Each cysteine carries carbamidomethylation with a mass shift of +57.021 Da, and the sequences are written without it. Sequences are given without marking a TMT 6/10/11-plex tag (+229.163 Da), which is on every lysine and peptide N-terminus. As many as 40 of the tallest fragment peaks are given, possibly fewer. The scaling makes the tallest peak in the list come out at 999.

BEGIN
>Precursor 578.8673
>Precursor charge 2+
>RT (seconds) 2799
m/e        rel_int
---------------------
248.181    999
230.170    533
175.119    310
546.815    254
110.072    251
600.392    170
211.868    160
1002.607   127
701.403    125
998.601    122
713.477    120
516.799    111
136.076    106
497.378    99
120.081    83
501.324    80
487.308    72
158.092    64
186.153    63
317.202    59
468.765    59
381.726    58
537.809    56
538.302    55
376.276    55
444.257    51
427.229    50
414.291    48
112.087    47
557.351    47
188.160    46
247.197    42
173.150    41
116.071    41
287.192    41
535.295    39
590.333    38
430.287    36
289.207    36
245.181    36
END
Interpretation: GLTVIPTAR (almost certain, 99%)
Mods: only the fixed ones; Precursor error: +1.9 ppm; Share of listed intensity explained: 30%; Cleavages seen: 5 of 8; From protein: Formate-dependent phosphoribosylglycinamide formyltransferase (purT, Q31QP9); Organism: Synechococcus elongatus; Neutral mass: 1155.720 Da; Order taken from the database: L2-T3, P6-A8
Peak annotations: 112.087 -> immonium R-NH3 | 158.092 -> y_1-NH3 | 175.119 -> y_1 | 230.170 -> whole tag | 287.192 -> b_1 | 427.229 -> y_4-NH3 | 444.257 -> y_4 | 501.324 -> b_3 | 600.392 -> b_4 | 713.477 -> b_5

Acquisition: Organism(s): Synechococcus elongatus PCC 7942 = FACHB-805. Sample conditions: strain: PCC 7942; method: TMT labelling, nanoLC-MS/MS Q Exactive HF-X, HCD DDA; mixed conditions: uninduced, 2 h induced, 4 h induced degron system (3 replicates each). Cleaved with trypsin.